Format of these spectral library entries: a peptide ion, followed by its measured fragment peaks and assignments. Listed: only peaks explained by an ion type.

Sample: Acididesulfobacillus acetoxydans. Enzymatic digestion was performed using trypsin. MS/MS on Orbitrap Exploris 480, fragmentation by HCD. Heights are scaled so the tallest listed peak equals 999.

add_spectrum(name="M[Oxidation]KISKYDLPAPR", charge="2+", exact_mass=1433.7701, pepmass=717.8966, data=[(175.121, 251, "y1"), (212.141, 364, "b2-CH4SO"), (276.139, 572, "b2"), (389.225, 557, "b3"), (440.264, 277, "y4"), (553.347, 999, "y5"), (668.382, 276, "y6"), (685.900, 768, "parent-CH4SO^2"), (686.397, 908, "parent-CH4SO^2 13C"), (818.446, 147, "b7-CH4SO"), (831.439, 498, "y7"), (959.536, 263, "y8"), (1046.562, 936, "y9"), (1159.656, 562, "y10")])
ID confidence: firm